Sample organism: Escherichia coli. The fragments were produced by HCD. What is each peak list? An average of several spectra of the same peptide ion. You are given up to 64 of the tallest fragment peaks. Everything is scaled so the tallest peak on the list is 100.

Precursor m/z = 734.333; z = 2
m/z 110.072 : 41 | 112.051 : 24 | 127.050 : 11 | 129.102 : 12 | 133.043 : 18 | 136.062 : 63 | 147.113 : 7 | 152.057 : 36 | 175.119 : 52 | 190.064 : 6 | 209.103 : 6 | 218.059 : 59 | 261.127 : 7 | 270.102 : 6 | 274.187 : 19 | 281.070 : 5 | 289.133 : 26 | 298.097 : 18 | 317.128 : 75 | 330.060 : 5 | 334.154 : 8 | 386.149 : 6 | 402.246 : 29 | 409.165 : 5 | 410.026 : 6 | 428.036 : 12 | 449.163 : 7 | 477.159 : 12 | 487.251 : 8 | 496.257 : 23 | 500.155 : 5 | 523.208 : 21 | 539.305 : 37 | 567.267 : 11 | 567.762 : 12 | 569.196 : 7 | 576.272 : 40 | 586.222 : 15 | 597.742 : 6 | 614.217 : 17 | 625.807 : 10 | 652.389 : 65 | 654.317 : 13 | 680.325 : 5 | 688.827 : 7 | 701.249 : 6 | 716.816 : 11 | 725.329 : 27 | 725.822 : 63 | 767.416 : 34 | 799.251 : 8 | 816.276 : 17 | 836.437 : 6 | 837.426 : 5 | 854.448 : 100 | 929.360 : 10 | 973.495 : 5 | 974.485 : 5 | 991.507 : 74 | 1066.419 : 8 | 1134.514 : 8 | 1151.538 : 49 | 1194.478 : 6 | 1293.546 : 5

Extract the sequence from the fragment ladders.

Charge 2+ and m/z 734.333 put the neutral mass of the precursor at 1466.651 Da.

The y ladder begins at 19.018 (water plus a proton) and is read from the C-terminus:
y1 175.119: +156.101 = R
y2 274.187: +99.068 = V
y3 402.246: +128.059 = Q
y4 539.305: +137.059 = H
y5 652.389: +113.084 = L/I
y6 767.416: +115.027 = D
y7 854.448: +87.032 = S
y8 991.507: +137.059 = H
y 1151.538: +160.031 = maybe C + G; order not shown
Last y -> MH+ (whole peptide): 316.12 = an unassigned stretch

With a proton (1.007) as the starting point, the b ladder from the N-terminus reads:
b2 218.059: +217.052 = maybe C + N; order not shown
b3 317.128: +99.069 = V
b 477.159: +160.031 = maybe C + G; order not shown
b 614.217: +137.058 = H
b 701.249: +87.032 = S
b 816.276: +115.027 = D
b 929.360: +113.084 = L/I
b 1066.419: +137.059 = H
b 1194.478: +128.059 = Q
b 1293.546: +99.068 = V
From the last b ion up to MH+ less water: 156.10 = R

Result: [gap 217.052]V[gap 160.031]HSDLHQVR, incomplete where a mass is shown. L is written for L/I.

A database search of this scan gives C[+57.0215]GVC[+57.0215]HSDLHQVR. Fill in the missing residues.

217.052 Da is C[+57.0215]G, whose residues add up to 217.052.
160.031 Da is C[+57.0215], whose residues add up to 160.031.
Calculated mass 1466.651 Da; observed 1466.651 Da.

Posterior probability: 99%
Assignments: Imm-H (110.072); a1 (133.043); y1 (175.119); a2 (190.064); b2 (218.059); int(C[+57.0215]H-CO) (270.102); y2 (274.187); a3 (289.133); int(C[+57.0215]H) (298.097); b3 (317.128); y3 (402.246); a4 (449.163); b4 (477.159); y8-H2O^2+ (487.251); y8^2+ (496.257); int(C[+57.0215]HSD) (500.155); y4 (539.305); y9-H2O^2+ (567.267); y9-NH3^2+ (567.762); y9^2+ (576.272); a5 (586.222); b10^2+ (597.742); b5 (614.217); y10^2+ (625.807); y5 (652.389); y11^2+ (654.317); b6 (701.249); p-H2O^2+ (725.329); p-NH3^2+ (725.822); y6 (767.416); b7 (816.276); y7-H2O (836.437); y7-NH3 (837.426); y7 (854.448); b8 (929.360); y8-H2O (973.495); y8-NH3 (974.485); y8 (991.507); b9 (1066.419); y9-NH3 (1134.514); y9 (1151.538); b10 (1194.478); b11 (1293.546)